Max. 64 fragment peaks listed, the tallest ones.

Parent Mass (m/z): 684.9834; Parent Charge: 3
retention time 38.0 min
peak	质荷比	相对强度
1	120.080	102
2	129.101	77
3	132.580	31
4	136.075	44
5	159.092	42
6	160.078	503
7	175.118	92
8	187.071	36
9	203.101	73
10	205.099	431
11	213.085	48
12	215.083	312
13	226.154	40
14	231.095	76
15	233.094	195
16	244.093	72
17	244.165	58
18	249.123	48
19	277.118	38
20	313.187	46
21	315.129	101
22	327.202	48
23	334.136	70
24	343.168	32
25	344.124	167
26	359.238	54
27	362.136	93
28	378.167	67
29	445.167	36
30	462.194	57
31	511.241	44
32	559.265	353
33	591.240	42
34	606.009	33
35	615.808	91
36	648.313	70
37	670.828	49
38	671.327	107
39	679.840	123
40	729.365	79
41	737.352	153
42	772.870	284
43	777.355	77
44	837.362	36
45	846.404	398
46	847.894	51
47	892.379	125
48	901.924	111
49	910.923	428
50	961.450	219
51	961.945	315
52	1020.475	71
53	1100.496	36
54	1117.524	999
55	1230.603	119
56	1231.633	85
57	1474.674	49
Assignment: MTEFADQLPKDEC[Carbamidomethyl]EALR, very high, 99%
Formula: C86H137N23O31S2
Theoretical neutral mass: 2051.9292 Da
Share of listed intensity explained: 82%
Bonds covered: 14 of 16
Protein: Heat shock protein hsp-6 (hsp-6, P11141)
Protein positions: 575-591
Order not shown by the fragments: C13-E14, A15-L16
Annotated peaks: 120.080 imm(F); 175.118 y1+; 187.071 AD internal; 203.101 TE-CO internal; 205.099 a2+; 213.085 TE-H2O internal; 215.083 b2-H2O+; 226.154 PK internal; 231.095 TE internal; 233.094 b2+; 244.093 DQ internal; 249.123 EF-CO internal; 277.118 EF internal; 315.129 ADQ internal; 334.136 FAD internal; 344.124 b3-H2O+; 359.238 y3+; 362.136 b3+; 378.167 TEF internal; 462.194 FADQ internal; 559.265 y9++; 615.808 y10++; 648.313 y5+; 670.828 y11-H2O++; 671.327 y11-NH3++; 679.840 y11++; 737.352 y12++; 772.870 y13++; 777.355 y6+; 846.404 y14++; 892.379 y7+; 901.924 y15-H2O++; 910.923 y15++; 961.450 y16++; 961.945 y16++ 13C; 1020.475 y8+; 1100.496 y9-NH3+; 1117.524 y9+; 1230.603 y10+

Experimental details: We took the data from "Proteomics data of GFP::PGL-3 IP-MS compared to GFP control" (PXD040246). The sample material stems from Caenorhabditis elegans. Experimental condition: material: embryos; treatment: heat stress (26 °C); extract: GFP-Trap immunoprecipitation. Proteins were digested with trypsin. Run on Orbitrap Exploris 480, fragmented with HCD.